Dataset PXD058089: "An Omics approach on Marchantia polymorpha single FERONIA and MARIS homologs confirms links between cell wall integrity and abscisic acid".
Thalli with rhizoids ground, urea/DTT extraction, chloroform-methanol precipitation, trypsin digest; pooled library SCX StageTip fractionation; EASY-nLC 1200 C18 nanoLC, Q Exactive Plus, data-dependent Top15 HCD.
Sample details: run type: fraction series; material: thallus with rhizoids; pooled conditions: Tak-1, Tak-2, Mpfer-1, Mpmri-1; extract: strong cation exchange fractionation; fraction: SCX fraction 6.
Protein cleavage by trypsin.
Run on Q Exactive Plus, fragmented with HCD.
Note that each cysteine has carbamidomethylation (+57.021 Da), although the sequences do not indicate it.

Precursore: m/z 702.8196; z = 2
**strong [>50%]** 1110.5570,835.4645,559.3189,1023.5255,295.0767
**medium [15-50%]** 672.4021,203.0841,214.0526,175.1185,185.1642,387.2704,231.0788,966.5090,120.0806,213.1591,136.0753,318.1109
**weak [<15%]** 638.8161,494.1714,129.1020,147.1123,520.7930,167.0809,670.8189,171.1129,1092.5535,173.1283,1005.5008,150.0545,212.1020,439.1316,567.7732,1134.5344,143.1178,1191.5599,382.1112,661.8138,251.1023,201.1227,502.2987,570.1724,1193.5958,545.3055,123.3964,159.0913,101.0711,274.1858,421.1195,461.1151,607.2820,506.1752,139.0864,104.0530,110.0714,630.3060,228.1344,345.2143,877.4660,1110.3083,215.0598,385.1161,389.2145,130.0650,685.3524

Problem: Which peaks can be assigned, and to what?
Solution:
- y1, 175.1185
- y2, 274.1858
- y3, 387.2704
- y4, 502.2987
- y5, 559.3189
- y6, 672.4021
- y7, 835.4645
- y8, 966.5090
- y9, 1023.5255
- y10, 1110.5570
- b2, 295.0767
- b3, 382.1112
- b4, 439.1316
- b5, 570.1724
- y10-H2O, 1092.5535
- y11-CH4SO, 1193.5958
- b2-CH4SO, 231.0788
- b3-CH4SO, 318.1109
- b4-H2O, 421.1195
- b5-CH4SO, 506.1752
- precursor-CH4SO++, 670.8189
- int(LG-CO), 143.1178
- int(LG), 171.1129
- int(LV-CO), 185.1642
- int(LV), 213.1591
- Imm-M, 104.0530
- Imm-Y, 136.0753

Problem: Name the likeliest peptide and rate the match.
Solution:
- M[Oxidation]M[Oxidation]SGMYLGDLVR | 99%

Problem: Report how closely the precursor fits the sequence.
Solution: The computed m/z is 702.8196; the error is therefore -0.1 ppm.

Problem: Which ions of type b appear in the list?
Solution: b2, b3, b4 and b5.

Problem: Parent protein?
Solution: hexokinase (AXG93_4134s1080, A0A176VHS6), residues 364 to 375; number of other genes with the same peptide: 1.